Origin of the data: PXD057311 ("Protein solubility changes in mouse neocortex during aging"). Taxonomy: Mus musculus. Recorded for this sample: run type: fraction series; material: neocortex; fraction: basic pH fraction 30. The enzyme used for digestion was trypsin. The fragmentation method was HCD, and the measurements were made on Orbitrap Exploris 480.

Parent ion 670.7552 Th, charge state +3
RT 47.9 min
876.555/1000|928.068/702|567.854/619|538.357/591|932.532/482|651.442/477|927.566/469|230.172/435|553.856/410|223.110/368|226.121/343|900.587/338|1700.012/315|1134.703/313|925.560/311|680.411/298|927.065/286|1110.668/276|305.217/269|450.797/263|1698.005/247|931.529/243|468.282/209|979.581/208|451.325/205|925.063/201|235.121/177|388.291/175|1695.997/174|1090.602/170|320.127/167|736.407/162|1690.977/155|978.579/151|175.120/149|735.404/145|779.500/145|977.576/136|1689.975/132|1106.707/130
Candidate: (tmtpro)-YK(tmtpro)PHPQISK(tmtpro)
Confidence in the match: 0.99
Mods: a TMTpro tag on the N-terminus, a TMTpro tag on K2 and a TMTpro tag on K9 | Molecular formula: C75[13C]21H155N17[15N]6O22 | Error: +9.6 ppm | Cleavages seen: 7 of 8 | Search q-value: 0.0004 | From protein: Phosphatidylinositol-3-phosphatase SAC1 (Sacm1l, Q9EP69) | Protein positions: 272-280 | Observed mass: 2009.244 Da | Residues the ladder does not order: P3-H4
Interpreted peaks:
| m/z | ion |
|---|---|
| 876.555 | y5 |
| 567.854 | b4 2+ |
| 538.357 | y2 |
| 651.442 | y3 |
| 900.587 | b2 |
| 1134.703 | b4 |
| 680.411 | b6 2+ |
| 1110.668 | y7 |
| 305.217 | intact tag |
| 450.797 | b2 2+ |
| 468.282 | b1 |
| 451.325 | y1 |
| 779.500 | y4 |
| 1106.707 | a4 |